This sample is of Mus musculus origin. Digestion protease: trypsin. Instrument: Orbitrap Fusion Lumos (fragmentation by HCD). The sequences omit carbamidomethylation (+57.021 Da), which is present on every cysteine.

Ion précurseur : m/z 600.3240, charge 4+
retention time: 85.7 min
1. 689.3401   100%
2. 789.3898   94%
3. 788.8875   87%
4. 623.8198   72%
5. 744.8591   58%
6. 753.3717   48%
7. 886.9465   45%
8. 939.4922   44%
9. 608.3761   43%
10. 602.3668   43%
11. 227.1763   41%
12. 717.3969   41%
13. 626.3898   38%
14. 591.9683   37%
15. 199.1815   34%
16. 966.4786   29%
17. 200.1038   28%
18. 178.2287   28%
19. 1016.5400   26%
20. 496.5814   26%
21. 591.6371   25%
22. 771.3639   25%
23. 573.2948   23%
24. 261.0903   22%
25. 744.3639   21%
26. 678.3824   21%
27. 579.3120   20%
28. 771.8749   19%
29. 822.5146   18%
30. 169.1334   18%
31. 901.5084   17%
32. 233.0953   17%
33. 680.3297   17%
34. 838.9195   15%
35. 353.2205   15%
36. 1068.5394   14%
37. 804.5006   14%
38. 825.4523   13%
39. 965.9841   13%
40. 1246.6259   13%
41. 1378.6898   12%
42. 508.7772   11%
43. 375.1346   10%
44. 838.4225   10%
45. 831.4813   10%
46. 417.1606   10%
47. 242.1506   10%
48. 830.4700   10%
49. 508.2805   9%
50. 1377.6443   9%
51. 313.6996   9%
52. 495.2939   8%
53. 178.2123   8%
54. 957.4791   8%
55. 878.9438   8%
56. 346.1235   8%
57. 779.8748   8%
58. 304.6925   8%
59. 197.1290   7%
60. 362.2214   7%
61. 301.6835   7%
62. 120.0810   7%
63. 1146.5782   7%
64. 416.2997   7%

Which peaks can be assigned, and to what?
- y3 +RLK, 416.2997
- y5 +GE, 602.3668
- y5^2, 301.6835
- y6 +D, 717.3969
- y7 +I, 830.4700
- y8 +A, 901.5084
- y9 +D, 1016.5400
- y9^2, 508.7772
- y10^2 +E, 573.2948
- y11 +T, 1246.6259
- y11^2, 623.8198
- y12^2 +M, 689.3401
- y13^2 +Q, 753.3717
- y14^2 +A, 788.8875
- y15^2 +V, 838.4225
- y16^2 +P, 886.9465
- y16^3, 591.6371
- y18^2 +GT, 965.9841
- b2 +IL, 227.1763
- b6, 626.3898
- b8 +PV, 822.5146
- y12-18^2, 680.3297
- y13-18^2, 744.3639
- y13-17^2, 744.8591
- y14-18^2, 779.8748
- y18-17^2, 957.4791
- b6-18, 608.3761
- b8-18, 804.5006
- a2, 199.1815
- internal PV-28, 169.1334
- internal PV, 197.1290
- internal AQ, 200.1038
- internal MT, 233.0953
- internal LQ, 242.1506
- internal TED, 346.1235
- internal TEDA, 417.1606
- y16^3 isotope, 591.9683
- y14^2 isotope, 789.3898
- y15^2 isotope, 838.9195
- y18^2 isotope, 966.4786

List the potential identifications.
* ILLQGTPVAQMTEDAIDGERLK, secure, 99%

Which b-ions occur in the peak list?
b2, b6 and b8.

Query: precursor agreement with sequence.
From the calculated m/z, 600.3216, an error of +4.0 ppm follows.